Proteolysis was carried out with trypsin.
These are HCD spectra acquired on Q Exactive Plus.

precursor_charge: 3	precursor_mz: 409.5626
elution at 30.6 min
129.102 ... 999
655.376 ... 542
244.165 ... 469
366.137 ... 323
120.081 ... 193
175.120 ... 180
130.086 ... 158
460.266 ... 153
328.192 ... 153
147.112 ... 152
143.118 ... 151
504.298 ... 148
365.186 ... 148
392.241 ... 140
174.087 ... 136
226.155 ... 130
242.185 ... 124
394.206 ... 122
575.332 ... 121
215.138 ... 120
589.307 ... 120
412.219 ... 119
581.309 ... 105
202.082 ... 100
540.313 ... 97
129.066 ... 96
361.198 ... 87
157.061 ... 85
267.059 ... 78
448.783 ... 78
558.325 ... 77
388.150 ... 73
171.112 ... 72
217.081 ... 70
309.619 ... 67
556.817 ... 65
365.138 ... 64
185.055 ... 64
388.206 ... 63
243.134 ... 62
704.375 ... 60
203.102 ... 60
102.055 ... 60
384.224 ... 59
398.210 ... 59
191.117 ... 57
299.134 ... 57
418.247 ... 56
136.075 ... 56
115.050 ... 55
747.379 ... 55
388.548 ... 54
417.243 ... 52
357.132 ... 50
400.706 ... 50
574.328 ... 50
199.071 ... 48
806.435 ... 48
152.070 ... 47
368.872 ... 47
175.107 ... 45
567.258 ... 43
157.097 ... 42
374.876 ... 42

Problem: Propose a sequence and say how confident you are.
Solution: NSELKPGGSIPK 99%

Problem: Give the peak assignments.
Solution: 102.055: imm(E), 129.102: y(1)-H2O, 130.086: y(1)-NH3, 147.112: y(1), 174.087: a(2), 185.055: b(2)-NH3, 202.082: b(2), 226.155: y(2)-H2O, 244.165: y(2), 299.134: internal-PGGS, 328.192: y(7)²⁺, 392.241: y(8)²⁺, 412.219: internal-PGGSI, 448.783: y(9)²⁺, 504.298: y(10)-H2O²⁺, 540.313: y(6)-H2O, 556.817: y(11)²⁺, 558.325: y(6), 655.376: y(7)

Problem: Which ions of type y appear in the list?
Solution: y1, y2, y6, y7, y8, y9 and y11.

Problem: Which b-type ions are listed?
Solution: b2.

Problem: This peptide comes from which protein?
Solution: Zinc finger ZPR1-type domain-containing protein (Mp_3g09550, A0AAF6AZ30), residues 339 to 350.